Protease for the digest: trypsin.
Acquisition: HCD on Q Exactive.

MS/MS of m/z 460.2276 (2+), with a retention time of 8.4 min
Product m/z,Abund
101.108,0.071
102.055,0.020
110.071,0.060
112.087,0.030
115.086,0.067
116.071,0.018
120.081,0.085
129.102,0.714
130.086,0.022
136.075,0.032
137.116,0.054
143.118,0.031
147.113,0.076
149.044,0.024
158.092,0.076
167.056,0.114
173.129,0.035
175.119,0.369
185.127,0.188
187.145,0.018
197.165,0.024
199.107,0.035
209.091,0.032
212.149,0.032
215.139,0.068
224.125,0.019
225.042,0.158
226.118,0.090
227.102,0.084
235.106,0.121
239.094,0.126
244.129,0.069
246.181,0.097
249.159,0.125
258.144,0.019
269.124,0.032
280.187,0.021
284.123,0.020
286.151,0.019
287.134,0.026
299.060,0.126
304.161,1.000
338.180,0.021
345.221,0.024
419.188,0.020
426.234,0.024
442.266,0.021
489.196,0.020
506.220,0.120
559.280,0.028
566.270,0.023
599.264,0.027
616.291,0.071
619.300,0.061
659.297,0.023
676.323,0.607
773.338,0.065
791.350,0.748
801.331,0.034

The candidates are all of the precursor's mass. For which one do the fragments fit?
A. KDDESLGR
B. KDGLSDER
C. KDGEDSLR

Selected: B, KDGLSDER. b and y ions that find a matching peak: 5 for A, 9 for B and 5 for C.

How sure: very high, 99%
Peak identities: y1 (175.119) | y2 (304.161) | y3 (419.188) | y4 (506.220) | y5 (619.300) | y6 (676.323) | y7 (791.350) | b2 (244.129) | b6 (616.291) | y1-17 (158.092) | y2-18 (286.151) | y2-17 (287.134) | y4-17 (489.196) | y6-17 (659.297) | y7-18 (773.338) | b2-18 (226.118) | b2-17 (227.102) | b3-17 (284.123) | b4-17^2+ (199.107) | b6-17 (599.264) | a1 (101.108) | int GLS (258.144) | Imm-E (102.055) | Imm-R-17 (112.087)